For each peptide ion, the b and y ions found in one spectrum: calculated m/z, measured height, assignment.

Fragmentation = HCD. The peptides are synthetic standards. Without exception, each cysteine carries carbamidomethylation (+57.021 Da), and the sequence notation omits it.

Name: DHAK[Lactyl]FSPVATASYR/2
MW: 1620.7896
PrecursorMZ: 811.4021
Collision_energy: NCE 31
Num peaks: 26
175.119 13 y_1
253.093 100 b_2
324.130 52 b_3
338.182 3 y_2
425.214 3 y_3
496.251 10 y_4
513.256 1 b_9++
524.246 36 b_4
563.780 1 b_10++
597.299 4 y_5
668.336 9 y_6
671.315 12 b_5
753.889 13 y_13++
758.347 8 b_6
767.405 1 y_7
855.400 1 b_7
864.457 36 y_8
951.489 43 y_9
954.468 3 b_8
1025.505 2 b_9
1098.558 52 y_10
1126.553 1 b_10
1284.622 1 b_12
1298.674 24 y_11
1369.711 39 y_12
1447.685 1 b_13

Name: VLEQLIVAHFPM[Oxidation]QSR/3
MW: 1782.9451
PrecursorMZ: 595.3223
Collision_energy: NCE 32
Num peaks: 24
175.119 100 y_1
213.160 80 b_2
317.652 11 y_5++
342.202 2 b_3
391.187 13 y_6++
459.716 27 y_7++
470.261 19 b_4
495.235 15 y_8++
544.769 23 y_9++
583.345 4 b_5
601.311 48 y_10++
634.298 69 y_5
657.853 54 y_11++
696.429 1 b_6
721.882 11 y_12++
781.366 25 y_6
786.404 21 y_13++
805.424 7 b_14++
842.946 8 y_14++
918.425 21 y_7
989.462 40 y_8
1088.531 32 y_9
1150.662 1 b_10
1201.615 6 y_10

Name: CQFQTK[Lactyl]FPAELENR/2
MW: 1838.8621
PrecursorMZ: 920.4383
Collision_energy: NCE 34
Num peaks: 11
175.119 45 y_1
289.162 26 y_2
418.204 11 y_3
531.289 21 y_4
731.368 9 y_6
828.421 100 y_7
975.489 70 y_8
1175.605 30 y_9
1276.653 50 y_10
1404.712 23 y_11
1551.780 23 y_12

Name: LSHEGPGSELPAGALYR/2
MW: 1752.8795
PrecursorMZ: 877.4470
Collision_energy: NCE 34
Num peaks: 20
175.119 15 y_1
201.123 2 b_2
338.182 37 y_2
451.266 3 y_3
467.225 23 b_4
524.246 15 b_5
615.828 3 y_12++
747.415 38 y_7
777.389 28 y_15++
820.905 6 y_16++
860.499 16 y_8
894.395 7 b_9
989.541 10 y_9
1007.479 6 b_10
1076.573 11 y_10
1133.595 7 y_11
1230.648 53 y_12
1287.669 100 y_13
1416.712 41 y_14
1553.771 2 y_15

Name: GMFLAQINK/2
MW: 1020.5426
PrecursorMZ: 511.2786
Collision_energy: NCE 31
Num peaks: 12
147.113 84 y_1
189.069 78 b_2
261.156 82 y_2
336.138 35 b_3
374.240 31 y_3
417.248 9 y_7++
502.298 34 y_4
520.259 5 b_5
573.336 100 y_5
648.317 2 b_6
686.420 53 y_6
833.488 59 y_7

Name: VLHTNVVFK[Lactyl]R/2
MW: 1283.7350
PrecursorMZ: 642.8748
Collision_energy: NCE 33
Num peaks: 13
175.119 41 y_1
213.160 6 b_2
350.219 38 b_3
375.235 6 y_2
451.266 6 b_4
522.303 7 y_3
536.799 69 y_8++
593.341 6 y_9++
621.372 18 y_4
720.440 16 y_5
834.483 53 y_6
935.531 100 y_7
1072.590 26 y_8

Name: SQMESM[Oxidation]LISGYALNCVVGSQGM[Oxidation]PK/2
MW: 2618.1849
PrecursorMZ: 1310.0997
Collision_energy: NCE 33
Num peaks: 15
216.098 68 b_2
244.166 66 y_2
347.138 29 b_3
391.201 14 y_3
448.222 33 y_4
476.181 27 b_4
563.213 12 b_5
576.281 15 y_5
663.313 20 y_6
710.248 25 b_6
720.334 100 y_7
819.403 53 y_8
823.332 30 b_7
918.471 21 y_9
1596.751 9 y_15

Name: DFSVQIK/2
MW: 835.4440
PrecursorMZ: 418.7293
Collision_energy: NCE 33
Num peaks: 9
147.113 35 y_1
244.166 2 y_4++
260.197 38 y_2
263.103 13 b_2
350.135 4 b_3
388.255 21 y_3
487.324 24 y_4
574.356 100 y_5
721.424 2 y_6

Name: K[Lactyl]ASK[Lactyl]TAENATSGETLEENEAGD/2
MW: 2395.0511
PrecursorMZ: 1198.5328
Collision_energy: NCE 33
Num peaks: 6
191.066 51 y_2
272.160 100 b_2
359.193 97 b_3
860.436 64 b_7
974.479 56 b_8
1045.516 68 b_9

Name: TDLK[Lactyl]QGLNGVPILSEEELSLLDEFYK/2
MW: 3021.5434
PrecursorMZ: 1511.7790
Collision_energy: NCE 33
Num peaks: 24
147.113 12 y_1
217.082 17 b_2
310.176 26 y_2
330.166 27 b_3
457.245 30 y_3
530.282 68 b_4
586.287 35 y_4
658.341 26 b_5
701.314 49 y_5
715.362 31 b_6
814.398 51 y_6
828.446 27 b_7
927.482 41 y_7
942.489 6 b_8
999.511 51 b_9
1014.514 70 y_8
1098.579 12 b_10
1127.598 29 y_9
1256.641 18 y_10
1385.683 16 y_11
1514.726 10 y_12
1601.758 36 y_13
1714.842 20 y_14
1924.979 100 y_16

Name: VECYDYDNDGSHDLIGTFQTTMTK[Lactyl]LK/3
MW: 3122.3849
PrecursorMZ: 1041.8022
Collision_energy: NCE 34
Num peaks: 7
147.113 100 y_1
229.118 93 b_2
260.197 43 y_2
460.313 33 y_3
561.361 62 y_4
793.449 45 y_6
1327.693 56 y_11

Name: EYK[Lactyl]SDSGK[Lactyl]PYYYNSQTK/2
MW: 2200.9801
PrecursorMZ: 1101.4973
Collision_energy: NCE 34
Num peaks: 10
147.113 6 y_1
248.160 14 y_2
463.251 36 y_4
493.229 24 b_3
577.294 32 y_5
740.357 41 y_6
903.421 27 y_7
1163.537 100 y_9
1420.674 9 y_11
1507.706 10 y_12

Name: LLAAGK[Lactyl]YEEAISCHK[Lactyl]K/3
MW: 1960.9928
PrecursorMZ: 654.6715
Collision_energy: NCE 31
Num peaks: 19
147.113 36 y_1
227.175 100 b_2
298.213 35 b_3
322.663 5 y_4++
347.229 26 y_2
369.250 1 b_4
395.229 2 b_7++
426.271 1 b_5
587.282 2 y_9++
668.814 9 y_10++
739.863 5 b_13++
789.451 8 b_7
797.383 21 y_12++
832.901 9 y_13++
918.493 1 b_8
924.962 1 y_15++
1044.514 1 y_8
1047.536 9 b_9
1593.758 1 y_12